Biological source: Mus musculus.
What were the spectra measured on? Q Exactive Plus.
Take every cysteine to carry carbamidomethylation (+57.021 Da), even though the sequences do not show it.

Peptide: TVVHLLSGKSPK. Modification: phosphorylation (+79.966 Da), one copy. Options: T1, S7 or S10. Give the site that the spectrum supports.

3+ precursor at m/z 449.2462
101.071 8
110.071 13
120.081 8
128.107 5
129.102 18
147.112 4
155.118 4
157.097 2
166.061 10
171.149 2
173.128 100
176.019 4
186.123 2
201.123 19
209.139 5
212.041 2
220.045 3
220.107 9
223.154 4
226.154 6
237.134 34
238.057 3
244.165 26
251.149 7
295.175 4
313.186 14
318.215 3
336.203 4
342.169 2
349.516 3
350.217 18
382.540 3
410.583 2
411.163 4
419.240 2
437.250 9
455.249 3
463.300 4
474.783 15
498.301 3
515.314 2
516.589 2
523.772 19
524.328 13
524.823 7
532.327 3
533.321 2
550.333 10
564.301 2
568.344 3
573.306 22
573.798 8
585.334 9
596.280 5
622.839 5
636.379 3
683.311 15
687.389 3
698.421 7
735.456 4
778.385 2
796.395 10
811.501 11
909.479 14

Putting the modification on S10 matches y3 at 411.163 and y5 at 596.280; putting it on S7 does not. The ion evidence from b2 at 201.123, y9(2+) at 523.772 and y10(2+) at 573.306 matches a modified S10 and not a modification on T1. S10 is the modified position, so the peptide reads TVVHLLSGKS[Phospho]PK.

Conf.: 99%
Annotation: 110.071 = immonium H, 129.102 = y1-H2O, 147.112 = y1, 157.097 = y3-H3PO4(2+), 173.128 = a2, 186.123 = internal GK, 201.123 = b2, 209.139 = internal VH-CO, 223.154 = internal HL-CO, 226.154 = y2-H2O, 237.134 = internal VH, 244.165 = y2, 251.149 = internal HL, 313.186 = y3-H3PO4, 336.203 = internal VVH, 349.516 = y9(3+), 350.217 = internal VHL, 382.540 = y10(3+), 411.163 = y3, 419.240 = b4-H2O, 437.250 = b4, 463.300 = internal VHLL, 474.783 = y9-H3PO4(2+), 498.301 = y5-H3PO4, 523.772 = y9(2+), 532.327 = b5-H2O, 550.333 = b5, 564.301 = y10-H2O(2+), 573.306 = y10(2+), 573.798 = y10(2+)+i, 585.334 = y6-H3PO4, 596.280 = y5, 622.839 = y11(2+), 683.311 = y6, 698.421 = y7-H3PO4, 778.385 = y7-H2O, 796.395 = y7, 811.501 = y8-H3PO4, 909.479 = y8